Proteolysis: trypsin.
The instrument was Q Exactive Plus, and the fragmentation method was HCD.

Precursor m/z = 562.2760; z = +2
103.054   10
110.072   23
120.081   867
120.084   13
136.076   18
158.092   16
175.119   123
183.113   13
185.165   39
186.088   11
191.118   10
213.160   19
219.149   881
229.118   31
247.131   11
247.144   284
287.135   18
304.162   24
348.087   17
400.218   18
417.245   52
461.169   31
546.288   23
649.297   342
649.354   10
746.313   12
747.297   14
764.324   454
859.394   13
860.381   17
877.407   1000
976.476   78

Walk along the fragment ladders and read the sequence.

The precursor, m/z 562.2760 with charge state 2+, has neutral mass 1122.537 Da.

y series, C-terminal end first, starting from the mass of water plus a proton (19.018):
y1 175.119: +156.101 = R
y2 304.162: +129.043 = E
y3 417.245: +113.083 = L/I
y4 546.288: +129.043 = E
y5 649.297: +103.009 = C
y6 764.324: +115.027 = D
y7 877.407: +113.083 = L/I
y8 976.476: +99.069 = V
Delta mass, final y ion to intact peptide (MH+): 147.07 = F

The matched peptide is FVIDCEIER, calculated mass 1122.538 Da. Note that the steps do not separate L from I.

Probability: 0.99
Peak labels: y1 (175.119) | y2 (304.162) | y3 (417.245) | y4 (546.288) | y5 (649.297) | y6 (764.324) | y7 (877.407) | y8 (976.476) | b2 (247.144) | y1-NH3 (158.092) | y2-NH3 (287.135) | y3-NH3 (400.218) | y6-H2O (746.313) | y6-NH3 (747.297) | y7-H2O (859.394) | y7-NH3 (860.381) | a2 (219.149) | int(VI-CO) (185.165) | int(VI) (213.160) | int(ID) (229.118) | int(DCE) (348.087) | int(IDCE) (461.169) | immonium F (120.081)